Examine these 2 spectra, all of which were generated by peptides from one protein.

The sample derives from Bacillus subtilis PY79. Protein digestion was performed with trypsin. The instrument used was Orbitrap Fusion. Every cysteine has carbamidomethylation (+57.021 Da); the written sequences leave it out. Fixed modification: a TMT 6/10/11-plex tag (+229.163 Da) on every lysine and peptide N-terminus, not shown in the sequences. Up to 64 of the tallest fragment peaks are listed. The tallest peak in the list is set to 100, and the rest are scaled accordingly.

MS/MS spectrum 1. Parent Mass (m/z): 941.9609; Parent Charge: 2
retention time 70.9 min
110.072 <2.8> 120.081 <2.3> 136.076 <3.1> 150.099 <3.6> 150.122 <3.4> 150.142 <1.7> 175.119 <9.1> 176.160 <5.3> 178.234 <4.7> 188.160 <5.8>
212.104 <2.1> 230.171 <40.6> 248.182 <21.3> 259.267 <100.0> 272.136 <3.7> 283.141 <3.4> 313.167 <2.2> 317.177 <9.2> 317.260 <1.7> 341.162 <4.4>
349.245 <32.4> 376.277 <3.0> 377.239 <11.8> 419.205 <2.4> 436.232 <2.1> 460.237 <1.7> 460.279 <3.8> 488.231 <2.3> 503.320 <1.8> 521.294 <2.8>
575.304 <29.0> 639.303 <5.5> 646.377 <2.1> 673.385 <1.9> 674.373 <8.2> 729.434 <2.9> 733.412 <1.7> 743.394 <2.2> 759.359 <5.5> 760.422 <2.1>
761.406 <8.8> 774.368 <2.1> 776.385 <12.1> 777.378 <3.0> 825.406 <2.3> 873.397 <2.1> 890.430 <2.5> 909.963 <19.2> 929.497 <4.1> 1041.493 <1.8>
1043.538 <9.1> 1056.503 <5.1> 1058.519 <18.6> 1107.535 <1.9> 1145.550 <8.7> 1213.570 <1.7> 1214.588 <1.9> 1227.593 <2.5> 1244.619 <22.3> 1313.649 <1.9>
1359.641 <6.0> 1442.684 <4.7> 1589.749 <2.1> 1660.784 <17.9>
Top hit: FM[Oxidation]N[Deamidated]VSPANPGWFNR
Est. probability: 99%
Assignments:
175.119,y1
436.232,y3
776.385,y6
890.430,y7
1058.519,y9
1145.550,y10
1244.619,y11
1359.641,y12
377.239,b1
639.303,b3
825.406,b5
1107.535,b8
272.136,y2-NH3
419.205,y3-NH3
759.359,y6-NH3
873.397,y7-NH3
1041.493,y9-NH3
1227.593,y11-NH3
1442.684,y13-CH4SO
460.279,b2-CH4SO
575.304,b3-CH4SO
674.373,b4-CH4SO
761.406,b5-CH4SO
929.497,b7-CH4SO
1043.538,b8-CH4SO
349.245,a1
909.963,p-CH4SO++
283.141,internal PAN
341.162,internal PGW
488.231,internal PGWF
120.081,F immonium
230.171,whole tag

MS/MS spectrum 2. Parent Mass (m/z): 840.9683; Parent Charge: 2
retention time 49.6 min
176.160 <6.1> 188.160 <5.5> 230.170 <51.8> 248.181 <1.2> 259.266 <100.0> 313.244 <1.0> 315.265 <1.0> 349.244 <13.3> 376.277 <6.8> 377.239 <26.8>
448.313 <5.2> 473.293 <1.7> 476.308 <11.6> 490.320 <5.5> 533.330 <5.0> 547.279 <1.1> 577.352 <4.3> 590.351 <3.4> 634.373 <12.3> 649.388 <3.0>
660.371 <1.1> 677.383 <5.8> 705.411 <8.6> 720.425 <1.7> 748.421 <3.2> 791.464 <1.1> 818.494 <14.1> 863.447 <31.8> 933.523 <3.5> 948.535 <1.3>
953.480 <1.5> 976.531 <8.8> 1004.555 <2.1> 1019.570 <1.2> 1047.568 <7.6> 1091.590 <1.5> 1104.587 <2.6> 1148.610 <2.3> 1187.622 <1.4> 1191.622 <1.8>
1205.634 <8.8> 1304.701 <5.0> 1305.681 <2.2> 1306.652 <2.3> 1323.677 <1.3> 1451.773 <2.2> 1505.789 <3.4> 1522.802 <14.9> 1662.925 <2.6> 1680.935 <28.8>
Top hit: FVGGSADLAGSNK
Est. probability: 99%
Assignments:
376.277,y1
490.320,y2
577.352,y3
634.373,y4
705.411,y5
818.494,y6
933.523,y7
1004.555,y8
1091.590,y9
1148.610,y10
1205.634,y11
1304.701,y12
377.239,b1
476.308,b2
533.330,b3
590.351,b4
677.383,b5
748.421,b6
863.447,b7
976.531,b8
1047.568,b9
1104.587,b10
1191.622,b11
473.293,y2-NH3
1187.622,y11-H2O
349.244,a1
448.313,a2
649.388,a5
720.425,a6
948.535,a8
1019.570,a9
1680.935,p
230.170,whole tag

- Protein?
  Transketolase (tkt, P45694).

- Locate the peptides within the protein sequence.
  FMNVSPANPGWFNR (45-58), FVGGSADLAGSNK (374-386).

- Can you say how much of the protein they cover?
  27 of 667 residues (4%).